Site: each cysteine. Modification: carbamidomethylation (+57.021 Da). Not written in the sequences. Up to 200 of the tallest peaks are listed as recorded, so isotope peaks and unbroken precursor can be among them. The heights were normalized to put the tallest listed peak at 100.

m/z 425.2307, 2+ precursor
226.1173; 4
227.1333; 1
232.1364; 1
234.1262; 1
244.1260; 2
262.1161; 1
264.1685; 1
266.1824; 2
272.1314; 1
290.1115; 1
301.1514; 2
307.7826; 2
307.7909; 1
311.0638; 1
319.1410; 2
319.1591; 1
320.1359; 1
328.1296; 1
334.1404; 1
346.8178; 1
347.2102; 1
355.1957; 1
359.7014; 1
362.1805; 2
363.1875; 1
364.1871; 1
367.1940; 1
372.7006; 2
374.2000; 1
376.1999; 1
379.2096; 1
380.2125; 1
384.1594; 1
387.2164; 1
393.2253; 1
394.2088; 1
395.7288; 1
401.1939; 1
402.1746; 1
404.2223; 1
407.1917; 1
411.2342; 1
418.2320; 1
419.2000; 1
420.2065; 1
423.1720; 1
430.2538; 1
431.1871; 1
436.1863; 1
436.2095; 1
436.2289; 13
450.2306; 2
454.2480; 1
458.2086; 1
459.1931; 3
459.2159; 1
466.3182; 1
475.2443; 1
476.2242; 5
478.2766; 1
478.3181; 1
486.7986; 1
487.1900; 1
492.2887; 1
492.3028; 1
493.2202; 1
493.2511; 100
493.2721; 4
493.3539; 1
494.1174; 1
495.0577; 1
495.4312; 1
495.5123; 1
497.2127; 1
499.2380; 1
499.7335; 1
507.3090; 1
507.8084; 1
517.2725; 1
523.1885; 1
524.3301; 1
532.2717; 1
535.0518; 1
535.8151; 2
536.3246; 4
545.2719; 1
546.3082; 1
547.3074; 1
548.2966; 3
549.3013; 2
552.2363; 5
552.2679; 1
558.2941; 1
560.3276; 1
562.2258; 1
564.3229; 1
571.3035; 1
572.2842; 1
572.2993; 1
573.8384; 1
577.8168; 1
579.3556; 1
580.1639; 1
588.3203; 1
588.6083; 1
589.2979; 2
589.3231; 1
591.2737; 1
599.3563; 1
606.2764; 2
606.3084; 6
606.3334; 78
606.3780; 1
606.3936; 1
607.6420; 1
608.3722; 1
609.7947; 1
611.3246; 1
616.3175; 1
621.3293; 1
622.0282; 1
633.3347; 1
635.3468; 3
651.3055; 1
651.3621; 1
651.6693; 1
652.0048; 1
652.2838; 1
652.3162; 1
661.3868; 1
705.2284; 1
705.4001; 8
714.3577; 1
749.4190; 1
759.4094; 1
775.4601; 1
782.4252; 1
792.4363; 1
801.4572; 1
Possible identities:
* GSVLGGFGR	very high, 99%
Formula: C37H60N12O11
Precursor mass error: -4.2 ppm
Explained intensity: 64%
Backbone bonds with an ion: 7 of 8
From protein: AIM24 family protein (CCNA_01172, A0A0H3C5S8)
Position in protein: 267-275
Peptide ends: one end was not made by the enzyme
Order taken from the database: G8-R9
Interpreted peaks: y_2 +GR (232.14), y_3 +F (379.21), y_4 +G (436.23), y_5 +G (493.25), y_6 +L (606.33), y_7 +V (705.40), y_8 +S (792.44), b_3 +GSV (244.13), y_3-NH3 (362.18), y_4-NH3 (419.20), y_5-NH3 (476.22), y_6-NH3 (589.30), b_3-H2O (226.12), internal GGF (262.12), internal GGFG (319.14), y_3-NH3 M+1 (363.19), y_3-NH3 M+2 (364.19), y_4-NH3 M+1 (420.21)

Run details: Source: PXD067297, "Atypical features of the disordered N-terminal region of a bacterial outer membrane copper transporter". Source species: Caulobacter vibrioides NA1000. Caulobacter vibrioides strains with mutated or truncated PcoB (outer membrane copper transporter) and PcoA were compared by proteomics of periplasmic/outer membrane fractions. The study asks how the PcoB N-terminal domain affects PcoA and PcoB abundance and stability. The sample: strain: NA1000; medium: PYE. The protease here was trypsin. MS instrument: timsTOF Pro.